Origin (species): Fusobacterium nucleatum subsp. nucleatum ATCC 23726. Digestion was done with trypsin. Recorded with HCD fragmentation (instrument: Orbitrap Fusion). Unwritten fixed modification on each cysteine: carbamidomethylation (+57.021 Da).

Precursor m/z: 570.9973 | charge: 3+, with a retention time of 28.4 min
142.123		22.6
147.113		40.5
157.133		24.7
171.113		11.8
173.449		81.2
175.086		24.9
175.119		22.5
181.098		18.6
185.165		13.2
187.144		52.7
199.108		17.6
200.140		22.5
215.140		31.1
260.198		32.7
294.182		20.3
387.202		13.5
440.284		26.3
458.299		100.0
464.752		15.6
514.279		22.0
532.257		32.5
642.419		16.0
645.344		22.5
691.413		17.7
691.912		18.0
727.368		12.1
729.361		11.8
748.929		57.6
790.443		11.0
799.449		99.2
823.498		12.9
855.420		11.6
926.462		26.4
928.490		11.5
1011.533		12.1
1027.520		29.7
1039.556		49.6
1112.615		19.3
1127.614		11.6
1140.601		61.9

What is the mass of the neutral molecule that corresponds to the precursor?
From (m/z − 1.00728) × 3 we get 1709.970 Da.

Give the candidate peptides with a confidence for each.
ITDENRIVQALPTIK (secure)

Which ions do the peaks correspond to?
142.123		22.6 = ?
147.113		40.5 = y1
157.133		24.7 = ?
171.113		11.8 = int. PT-CO
173.449		81.2 = ?
175.086		24.9 = ?
175.119		22.5 = ?
181.098		18.6 = int. PT-H2O
185.165		13.2 = ?
187.144		52.7 = a2
199.108		17.6 = int. PT
200.140		22.5 = ?
215.140		31.1 = b2
260.198		32.7 = y2
294.182		20.3 = ?
387.202		13.5 = ?
440.284		26.3 = y4-H2O
458.299		100.0 = y4
464.752		15.6 = ?
514.279		22.0 = ?
532.257		32.5 = ?
642.419		16.0 = y6
645.344		22.5 = ?
691.413		17.7 = y12++
691.912		18.0 = y12++ M+1
727.368		12.1 = ?
729.361		11.8 = b6
748.929		57.6 = y13++
790.443		11.0 = y14-H2O++
799.449		99.2 = y14++
823.498		12.9 = ?
855.420		11.6 = ?
926.462		26.4 = ?
928.490		11.5 = ?
1011.533		12.1 = ?
1027.520		29.7 = ?
1039.556		49.6 = ?
1112.615		19.3 = a10
1127.614		11.6 = ?
1140.601		61.9 = b10